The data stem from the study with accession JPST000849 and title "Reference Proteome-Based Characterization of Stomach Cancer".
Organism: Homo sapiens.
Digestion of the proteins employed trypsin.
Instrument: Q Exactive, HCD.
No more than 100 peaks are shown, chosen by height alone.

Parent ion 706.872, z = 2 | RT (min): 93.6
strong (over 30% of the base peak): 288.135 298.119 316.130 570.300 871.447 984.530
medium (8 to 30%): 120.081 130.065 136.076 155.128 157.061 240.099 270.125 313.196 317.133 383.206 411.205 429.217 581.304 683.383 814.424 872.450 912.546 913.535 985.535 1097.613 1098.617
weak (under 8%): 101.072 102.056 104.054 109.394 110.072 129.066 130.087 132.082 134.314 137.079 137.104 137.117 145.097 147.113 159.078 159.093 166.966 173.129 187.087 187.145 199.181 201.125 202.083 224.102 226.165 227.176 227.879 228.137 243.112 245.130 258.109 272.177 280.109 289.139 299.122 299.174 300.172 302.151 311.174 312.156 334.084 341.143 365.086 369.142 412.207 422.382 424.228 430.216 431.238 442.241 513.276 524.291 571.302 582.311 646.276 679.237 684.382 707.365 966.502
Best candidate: EWLLGMLGAESAK(+8)
Match probability: 99%
Next best: none found
Mods: a heavy SILAC label on K13
Formula: C57[13C]6H101N13[15N]2O19S
Cleavages seen: 11 of 12
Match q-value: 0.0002
Protein match: DNA topoisomerase 2-alpha (TOP2A, P11388)
Location: 1035-1047
Residues the ladder does not order: E1-W2
Marked peaks:
101.07	int. GA-CO
102.06	a1
104.05	imm. M
129.07	int. GA
137.12	y1-H2O
155.13	y1
159.08	int. SA
159.09	imm. W
199.18	int. LL-CO
226.17	y2
227.18	int. LL
240.10	int. GAE-H2O
258.11	int. GAE
272.18	int. WL-CO
288.14	a2
289.14	a2 13C
298.12	b2-H2O
299.12	b2-H2O 13C
300.17	int. WL
313.20	y3
316.13	b2
317.13	b2 13C
411.21	b3-H2O
412.21	b3-H2O 13C
424.23	y4-H2O
429.22	b3
430.22	b3 13C
442.24	y4
513.28	y5
524.29	b4-H2O
570.30	y6
571.30	y6 13C
581.30	b5-H2O
582.31	b5-H2O 13C
683.38	y7
684.38	y7 13C
814.42	y8
871.45	y9
872.45	y9 13C
984.53	y10
985.54	y10 13C
1097.61	y11
1098.62	y11 13C